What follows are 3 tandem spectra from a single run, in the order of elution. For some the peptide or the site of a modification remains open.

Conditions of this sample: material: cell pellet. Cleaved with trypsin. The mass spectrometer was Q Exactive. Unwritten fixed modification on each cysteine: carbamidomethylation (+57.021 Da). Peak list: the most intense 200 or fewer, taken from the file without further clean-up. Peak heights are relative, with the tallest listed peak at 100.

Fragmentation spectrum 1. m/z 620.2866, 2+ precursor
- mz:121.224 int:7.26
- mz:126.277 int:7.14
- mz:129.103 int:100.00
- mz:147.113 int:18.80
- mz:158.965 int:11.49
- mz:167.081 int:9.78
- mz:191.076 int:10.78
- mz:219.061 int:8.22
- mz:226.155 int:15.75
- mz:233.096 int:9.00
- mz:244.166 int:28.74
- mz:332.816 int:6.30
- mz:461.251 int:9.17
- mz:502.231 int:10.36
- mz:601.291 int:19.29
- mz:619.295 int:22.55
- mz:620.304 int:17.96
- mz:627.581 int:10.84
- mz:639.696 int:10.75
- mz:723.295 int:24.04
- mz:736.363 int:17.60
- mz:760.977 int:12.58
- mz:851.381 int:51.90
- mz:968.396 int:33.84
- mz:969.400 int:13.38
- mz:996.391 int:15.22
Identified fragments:
147.11,y1 +K
244.17,y2 +P
736.36,y7
851.38,y8 +D
996.39,b9
129.10,y1-H2O
226.16,y2-H2O
233.10,a2
Candidate peptides:
1. EMKDAEQAAPK, carrying a sodium ion in place of a proton (+21.982 Da) at an undetermined site 0.40
2. none of these 0.60

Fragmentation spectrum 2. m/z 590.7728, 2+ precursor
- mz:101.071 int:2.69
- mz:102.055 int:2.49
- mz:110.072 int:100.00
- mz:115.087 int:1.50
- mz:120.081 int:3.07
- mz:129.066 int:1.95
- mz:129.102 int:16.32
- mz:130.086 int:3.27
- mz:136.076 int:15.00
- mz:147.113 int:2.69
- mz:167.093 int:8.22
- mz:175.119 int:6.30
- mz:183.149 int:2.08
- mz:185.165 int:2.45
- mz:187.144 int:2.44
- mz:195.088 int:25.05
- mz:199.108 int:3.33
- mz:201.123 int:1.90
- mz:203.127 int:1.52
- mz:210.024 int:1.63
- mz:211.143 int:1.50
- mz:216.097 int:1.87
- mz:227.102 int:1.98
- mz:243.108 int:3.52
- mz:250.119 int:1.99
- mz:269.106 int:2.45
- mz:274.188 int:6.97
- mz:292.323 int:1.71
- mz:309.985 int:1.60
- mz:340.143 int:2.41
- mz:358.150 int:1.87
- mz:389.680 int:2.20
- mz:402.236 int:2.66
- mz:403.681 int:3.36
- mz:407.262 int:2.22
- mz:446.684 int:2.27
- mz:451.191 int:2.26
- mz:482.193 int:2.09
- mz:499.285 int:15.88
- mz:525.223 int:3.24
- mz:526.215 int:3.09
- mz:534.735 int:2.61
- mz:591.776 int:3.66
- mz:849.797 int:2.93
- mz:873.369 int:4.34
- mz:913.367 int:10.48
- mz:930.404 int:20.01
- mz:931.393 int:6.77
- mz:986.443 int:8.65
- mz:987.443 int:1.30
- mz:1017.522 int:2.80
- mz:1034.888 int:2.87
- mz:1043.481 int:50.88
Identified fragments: no assignments
Candidate peptides: unknown

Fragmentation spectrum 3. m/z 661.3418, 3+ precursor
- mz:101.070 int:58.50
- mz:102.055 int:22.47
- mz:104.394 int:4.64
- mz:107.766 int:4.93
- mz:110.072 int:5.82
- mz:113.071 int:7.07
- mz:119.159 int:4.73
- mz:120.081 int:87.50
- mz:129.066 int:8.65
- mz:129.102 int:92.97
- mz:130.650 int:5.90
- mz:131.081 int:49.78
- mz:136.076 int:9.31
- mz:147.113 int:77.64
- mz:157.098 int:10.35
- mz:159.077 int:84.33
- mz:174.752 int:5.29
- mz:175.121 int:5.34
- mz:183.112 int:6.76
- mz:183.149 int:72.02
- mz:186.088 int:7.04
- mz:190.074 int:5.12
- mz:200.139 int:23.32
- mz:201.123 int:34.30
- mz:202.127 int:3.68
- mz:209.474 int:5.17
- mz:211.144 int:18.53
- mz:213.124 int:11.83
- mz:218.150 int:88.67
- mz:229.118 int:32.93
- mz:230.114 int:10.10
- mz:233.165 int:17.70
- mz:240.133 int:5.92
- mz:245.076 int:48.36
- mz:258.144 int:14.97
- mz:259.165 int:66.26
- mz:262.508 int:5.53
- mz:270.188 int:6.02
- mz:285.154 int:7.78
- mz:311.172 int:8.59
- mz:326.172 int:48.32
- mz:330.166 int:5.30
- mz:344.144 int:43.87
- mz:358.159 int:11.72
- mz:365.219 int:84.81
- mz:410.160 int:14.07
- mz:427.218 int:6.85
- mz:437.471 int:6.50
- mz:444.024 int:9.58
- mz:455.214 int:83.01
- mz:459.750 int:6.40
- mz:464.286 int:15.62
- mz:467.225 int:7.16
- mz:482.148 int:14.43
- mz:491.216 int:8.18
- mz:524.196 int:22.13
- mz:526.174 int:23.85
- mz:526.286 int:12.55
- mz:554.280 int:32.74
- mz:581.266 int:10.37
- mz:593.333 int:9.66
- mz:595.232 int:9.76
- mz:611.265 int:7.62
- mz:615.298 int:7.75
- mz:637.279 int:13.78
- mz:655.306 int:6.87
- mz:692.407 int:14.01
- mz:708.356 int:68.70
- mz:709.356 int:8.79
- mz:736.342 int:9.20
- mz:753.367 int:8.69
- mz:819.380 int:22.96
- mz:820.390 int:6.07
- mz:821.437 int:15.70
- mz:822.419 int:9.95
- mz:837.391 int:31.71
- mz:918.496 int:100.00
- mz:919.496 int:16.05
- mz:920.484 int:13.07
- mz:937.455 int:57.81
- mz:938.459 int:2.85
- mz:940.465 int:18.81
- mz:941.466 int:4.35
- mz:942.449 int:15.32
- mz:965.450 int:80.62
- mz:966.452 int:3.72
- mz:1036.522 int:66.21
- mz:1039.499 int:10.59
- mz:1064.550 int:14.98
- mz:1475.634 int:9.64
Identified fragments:
147.11,y1 +K
218.15,y2 +A
365.22,y3 +F
183.11,y3(2+)
464.29,y4 +V
593.33,y5 +E
708.36,y6 +D
821.44,y7 +I
918.50,y8 +P
459.75,y8(2+)
159.08,b2 +TG
258.14,b3 +V
524.20,b5 +E(+21.98)D
637.28,b6 +I
736.34,b7 +V
837.39,b8 +T
965.45,b9 +Q
129.10,y1-H2O
200.14,y2-H2O
201.12,y2-NH3
240.13,b3-H2O
819.38,b8-H2O
131.08,a2
937.46,a9
157.10,internal GV
183.15,internal PI-CO
211.14,internal PI
229.12,internal DI
230.11,internal TQ
245.08,internal DE
326.17,internal PID
344.14,internal DEV
358.16,internal IDE
455.21,internal PIDE
491.22,internal DEVF
554.28,internal PIDEV
101.07,immonium Q
102.06,immonium E
120.08,immonium F
202.13,y2-NH3 iso1
709.36,y6 iso1
820.39,b8-H2O iso1
919.50,y8 iso1
938.46,a9 iso1
966.45,b9 iso1
Candidate peptides:
1. TGVEDIVTQVPIDEVFAK plus a sodium ion in place of a proton (+21.982 Da), site not determined 0.90